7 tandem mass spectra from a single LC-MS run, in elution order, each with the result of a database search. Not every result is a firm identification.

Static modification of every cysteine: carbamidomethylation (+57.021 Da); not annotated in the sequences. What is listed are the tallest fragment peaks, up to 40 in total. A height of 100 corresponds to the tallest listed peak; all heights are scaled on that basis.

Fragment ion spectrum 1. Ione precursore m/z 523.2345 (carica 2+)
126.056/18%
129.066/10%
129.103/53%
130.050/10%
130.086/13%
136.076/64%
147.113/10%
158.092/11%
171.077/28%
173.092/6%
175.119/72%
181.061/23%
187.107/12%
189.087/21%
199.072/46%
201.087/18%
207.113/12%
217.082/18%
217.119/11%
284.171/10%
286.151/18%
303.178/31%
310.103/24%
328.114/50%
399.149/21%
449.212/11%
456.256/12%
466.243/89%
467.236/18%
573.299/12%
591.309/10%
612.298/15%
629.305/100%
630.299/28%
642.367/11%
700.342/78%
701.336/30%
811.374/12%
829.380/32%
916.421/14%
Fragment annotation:
175.119: y1
303.178: y2
466.243: y3
629.305: y4
700.342: y5
829.380: y6
916.421: y7
217.082: b2
158.092: y1-17
286.151: y2-17
449.212: y3-17
199.072: b2-18
328.114: b3-18
399.149: b4-18
189.087: a2
173.092: Q(deam)A-28 internal
201.087: Q(deam)A internal
136.076: imm. Y
Leading candidate: ESQ(deam)AYYQR (fairly confident, 90%)
Theoretical neutral mass: 1044.4512 Da | Backbone bonds with an ion: 7 of 7 | Precursor neutral mass: 1044.454 Da | Order taken from the database: none

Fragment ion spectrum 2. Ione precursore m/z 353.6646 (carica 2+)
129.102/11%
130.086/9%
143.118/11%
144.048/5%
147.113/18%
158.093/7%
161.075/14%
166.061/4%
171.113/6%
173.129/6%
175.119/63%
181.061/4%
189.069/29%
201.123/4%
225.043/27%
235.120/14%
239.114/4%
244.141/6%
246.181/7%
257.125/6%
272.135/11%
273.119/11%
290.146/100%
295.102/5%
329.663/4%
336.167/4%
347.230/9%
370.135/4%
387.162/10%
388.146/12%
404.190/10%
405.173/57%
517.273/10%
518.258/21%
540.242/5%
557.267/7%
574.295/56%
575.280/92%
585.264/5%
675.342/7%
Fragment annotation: none made
Leading candidate: no reliable match
Precursor neutral mass: 705.315 Da

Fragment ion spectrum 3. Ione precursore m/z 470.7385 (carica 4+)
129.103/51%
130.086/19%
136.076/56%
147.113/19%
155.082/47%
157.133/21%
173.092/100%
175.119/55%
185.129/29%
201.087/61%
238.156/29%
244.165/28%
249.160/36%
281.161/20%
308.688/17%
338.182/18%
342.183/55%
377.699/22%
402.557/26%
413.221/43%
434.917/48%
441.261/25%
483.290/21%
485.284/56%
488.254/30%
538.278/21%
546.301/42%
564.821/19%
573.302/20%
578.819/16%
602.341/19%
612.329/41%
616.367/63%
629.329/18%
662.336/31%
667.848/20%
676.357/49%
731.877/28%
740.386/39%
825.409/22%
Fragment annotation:
175.119: y1
483.290: y8^2+
612.329: y10^2+
676.357: y11^2+
740.386: y12^2+
201.087: b2
667.848: y11-17^2+
731.877: y12-17^2+
173.092: a2
Leading candidate: AEAEQQQ(deam)Q(deam)ERAHLLAR (leaning, 80%); or something unlisted (doubtful, 20%)
Precursor neutral mass: 1878.925 Da

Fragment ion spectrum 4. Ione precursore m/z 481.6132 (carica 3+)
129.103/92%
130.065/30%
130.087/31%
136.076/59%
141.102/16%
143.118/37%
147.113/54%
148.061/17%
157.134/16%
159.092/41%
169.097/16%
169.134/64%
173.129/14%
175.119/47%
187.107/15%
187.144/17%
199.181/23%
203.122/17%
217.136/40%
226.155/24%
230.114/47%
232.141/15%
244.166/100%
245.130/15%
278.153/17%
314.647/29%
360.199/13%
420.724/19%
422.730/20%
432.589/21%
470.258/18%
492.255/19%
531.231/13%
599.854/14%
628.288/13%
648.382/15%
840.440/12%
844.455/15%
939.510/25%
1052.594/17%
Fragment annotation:
147.113: y1
244.166: y2
599.854: y10^2+
648.382: y11^2+
432.589: y11^3+
245.130: b2
129.103: y1-18
130.087: y1-17
226.155: y2-18
217.136: a2
628.288: PMQRN(deam) internal
Leading candidate: FPMQRN(deam)LVVIPK (tentative, 50%); or FPMQ(deam)RNLVVIPK (doubtful, 30%); or something unlisted (doubtful, 20%)
The fragments leave the site open.
Precursor neutral mass: 1441.818 Da

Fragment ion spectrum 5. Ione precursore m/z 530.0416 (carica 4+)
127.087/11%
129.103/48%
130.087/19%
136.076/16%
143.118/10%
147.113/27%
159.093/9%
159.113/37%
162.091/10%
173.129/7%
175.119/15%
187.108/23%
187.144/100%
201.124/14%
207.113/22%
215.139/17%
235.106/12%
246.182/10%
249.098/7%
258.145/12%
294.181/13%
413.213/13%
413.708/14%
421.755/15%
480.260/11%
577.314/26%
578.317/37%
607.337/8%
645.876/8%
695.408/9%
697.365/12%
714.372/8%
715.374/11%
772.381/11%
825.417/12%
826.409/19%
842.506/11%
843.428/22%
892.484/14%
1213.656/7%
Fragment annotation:
147.113: y1
246.182: y2
842.506: y7
421.755: y7^2+
1213.656: y10
607.337: y10^2+
892.484: y15^2+
235.106: b2
129.103: y1-18
130.087: y1-17
207.113: a2
480.260: DVKH internal
Leading candidate: FSVN(deam)LDVKHFSPEELKVK (leaning, 80%); or FSVNLDVKHFSPEELKVK as its M+1 isotope (doubtful, 5%); or something unlisted (doubtful, 15%)
The 1 Da shift has two readings: isotope or deamidation.
Precursor neutral mass: 2116.137 Da

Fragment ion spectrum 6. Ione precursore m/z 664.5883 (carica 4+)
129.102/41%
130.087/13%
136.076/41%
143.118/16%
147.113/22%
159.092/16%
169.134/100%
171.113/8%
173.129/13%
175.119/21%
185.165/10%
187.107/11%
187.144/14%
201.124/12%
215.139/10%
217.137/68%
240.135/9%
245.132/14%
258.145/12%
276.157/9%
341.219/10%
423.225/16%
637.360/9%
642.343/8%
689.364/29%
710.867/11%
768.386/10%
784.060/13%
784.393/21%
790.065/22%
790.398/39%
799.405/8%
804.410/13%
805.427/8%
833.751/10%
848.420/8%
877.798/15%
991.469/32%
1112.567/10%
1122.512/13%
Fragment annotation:
147.113: y1
276.157: y2
423.225: y3
637.360: y5
1112.567: y9
689.364: y11^2+
245.132: b2
129.102: y1-18
130.087: y1-17
258.145: y2-18
217.137: a2
Leading candidate: LMSFRPICSANHKESKMTIFEK as its M+1 isotope (leaning, 75%); or LMSFRPICSAN(deam)HKESKMTIFEK (doubtful, 15%)
The 1 Da shift has two readings: isotope or deamidation.
Precursor neutral mass: 2654.324 Da (M+1 peak)

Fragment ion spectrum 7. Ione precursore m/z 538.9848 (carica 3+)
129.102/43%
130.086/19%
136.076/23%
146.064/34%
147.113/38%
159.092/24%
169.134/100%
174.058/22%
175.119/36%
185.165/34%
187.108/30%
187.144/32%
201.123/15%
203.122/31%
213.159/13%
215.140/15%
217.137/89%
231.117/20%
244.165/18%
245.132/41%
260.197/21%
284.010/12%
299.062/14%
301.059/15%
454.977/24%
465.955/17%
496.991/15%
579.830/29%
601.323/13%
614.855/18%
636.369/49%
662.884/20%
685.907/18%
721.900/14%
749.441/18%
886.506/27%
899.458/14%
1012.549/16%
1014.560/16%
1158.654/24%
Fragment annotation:
147.113: y1
260.197: y2
187.144: y3^2+
1158.654: y10
579.830: y10^2+
636.369: y11^2+
685.907: y12^2+
245.132: b2
129.102: y1-18
130.086: y1-17
217.137: a2
159.092: imm. W
Leading candidate: IMVLGAN(deam)WKEVLLK (fairly confident, 90%)
Theoretical neutral mass: 1613.9215 Da | Backbone bonds with an ion: 6 of 13 | Precursor neutral mass: 1613.933 Da | Order taken from the database: I1-M2, G5-V11

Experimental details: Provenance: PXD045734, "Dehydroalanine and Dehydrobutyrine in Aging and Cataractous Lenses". Sample: Homo sapiens. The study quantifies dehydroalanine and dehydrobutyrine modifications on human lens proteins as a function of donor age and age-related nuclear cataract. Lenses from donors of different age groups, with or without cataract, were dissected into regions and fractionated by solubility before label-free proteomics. Experimental condition: material: lens fiber cells; extract: urea-insoluble fraction; lens region: cortex. Enzymatic digestion was performed using trypsin. Run on Q Exactive, fragmented with HCD.